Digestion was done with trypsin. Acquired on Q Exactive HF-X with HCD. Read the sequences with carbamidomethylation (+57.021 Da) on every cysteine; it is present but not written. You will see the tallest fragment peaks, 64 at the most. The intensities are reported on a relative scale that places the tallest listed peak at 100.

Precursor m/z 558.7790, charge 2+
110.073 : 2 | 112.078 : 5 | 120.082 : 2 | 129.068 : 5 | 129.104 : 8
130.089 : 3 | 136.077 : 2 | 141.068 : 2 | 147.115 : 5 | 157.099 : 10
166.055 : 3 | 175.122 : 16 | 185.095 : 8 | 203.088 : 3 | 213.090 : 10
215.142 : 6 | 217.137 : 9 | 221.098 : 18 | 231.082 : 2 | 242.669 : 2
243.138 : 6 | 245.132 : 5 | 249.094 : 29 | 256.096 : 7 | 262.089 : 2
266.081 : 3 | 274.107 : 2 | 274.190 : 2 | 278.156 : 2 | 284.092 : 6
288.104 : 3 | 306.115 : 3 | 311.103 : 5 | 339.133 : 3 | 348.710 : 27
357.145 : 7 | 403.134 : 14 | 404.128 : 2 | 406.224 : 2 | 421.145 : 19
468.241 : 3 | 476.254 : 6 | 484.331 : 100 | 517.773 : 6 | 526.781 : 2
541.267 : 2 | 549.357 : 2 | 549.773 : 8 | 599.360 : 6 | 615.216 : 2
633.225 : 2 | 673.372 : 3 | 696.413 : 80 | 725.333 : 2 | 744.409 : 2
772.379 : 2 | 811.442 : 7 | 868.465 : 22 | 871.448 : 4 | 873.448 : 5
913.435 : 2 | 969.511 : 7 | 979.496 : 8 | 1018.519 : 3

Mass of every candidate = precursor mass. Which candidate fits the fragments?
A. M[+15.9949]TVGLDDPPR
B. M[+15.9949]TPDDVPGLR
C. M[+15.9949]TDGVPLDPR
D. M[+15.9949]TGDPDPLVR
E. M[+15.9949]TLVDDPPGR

Option D: M[+15.9949]TGDPDPLVR. Matched b and y fragment ions: 4 for A, 4 for B, 7 for C, 14 for D and 5 for E.

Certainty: confident
Identified fragments: [(175.122, "y1"), (274.190, "y2"), (484.331, "y4"), (599.360, "y5"), (696.413, "y6"), (348.710, "y6^2"), (811.442, "y7"), (406.224, "y7^2"), (868.465, "y8"), (969.511, "y9"), (249.094, "b2"), (306.115, "b3"), (421.145, "b4"), (633.225, "b6"), (476.254, "y9-H2O^2"), (185.095, "b2-CH4SO"), (231.082, "b2-H2O"), (288.104, "b3-H2O"), (357.145, "b4-CH4SO"), (403.134, "b4-H2O"), (615.216, "b6-H2O"), (221.098, "a2"), (526.781, "precursor-CH4SO^2"), (549.773, "precursor-H2O^2"), (213.090, "internal DP"), (256.096, "internal TGD-H2O"), (274.107, "internal TGD")]